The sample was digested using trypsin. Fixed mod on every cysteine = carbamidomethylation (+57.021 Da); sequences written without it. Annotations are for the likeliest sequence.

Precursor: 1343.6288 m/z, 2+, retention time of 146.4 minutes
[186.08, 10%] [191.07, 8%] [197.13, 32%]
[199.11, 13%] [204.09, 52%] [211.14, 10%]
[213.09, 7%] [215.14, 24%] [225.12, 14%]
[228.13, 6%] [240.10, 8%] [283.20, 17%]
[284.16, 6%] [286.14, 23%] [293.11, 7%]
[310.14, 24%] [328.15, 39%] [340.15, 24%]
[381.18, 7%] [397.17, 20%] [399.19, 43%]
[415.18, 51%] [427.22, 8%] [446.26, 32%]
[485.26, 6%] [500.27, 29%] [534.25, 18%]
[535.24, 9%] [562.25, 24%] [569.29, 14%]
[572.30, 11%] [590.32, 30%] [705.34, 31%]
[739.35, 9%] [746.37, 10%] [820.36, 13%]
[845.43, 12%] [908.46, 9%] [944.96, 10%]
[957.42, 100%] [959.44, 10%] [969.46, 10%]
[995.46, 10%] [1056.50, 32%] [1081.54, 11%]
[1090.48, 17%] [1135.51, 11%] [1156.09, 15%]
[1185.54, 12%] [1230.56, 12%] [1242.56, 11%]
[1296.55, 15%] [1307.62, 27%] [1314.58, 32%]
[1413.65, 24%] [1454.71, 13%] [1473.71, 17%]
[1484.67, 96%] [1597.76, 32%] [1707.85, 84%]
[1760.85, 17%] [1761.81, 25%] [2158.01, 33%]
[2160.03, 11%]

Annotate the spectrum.
int(PT) = 199.11 | int(LP) = 211.14 | a(2) = 215.14 | b(2)-H2O = 225.12 | int(IDG) = 286.14 | int(PTE-H2O) = 310.14 | int(PTE) = 328.15 | b(3)-H2O = 340.15 | b(4)-H2O = 397.17 | int(PTEA) = 399.19 | b(4) = 415.18 | y(4) = 446.26 | int(PTEAY) = 562.25 | y(6)-H2O = 572.30 | y(6) = 590.32 | y(7) = 705.34 | y(8) = 820.36 | y(9) = 957.42 | y(10) = 1056.50 | y(11) = 1185.54 | y(12)-H2O = 1296.55 | y(12) = 1314.58 | y(13) = 1413.65 | y(14) = 1484.67 | y(15) = 1597.76 | y(16) = 1760.85

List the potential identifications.
EIDGLPTEAYIAVEEVHDDGSPTTK - fairly high, 90%

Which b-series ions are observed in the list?
b4.

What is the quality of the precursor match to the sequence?
The theoretical value, m/z 1343.6401, yields a relative error of -8.4 ppm.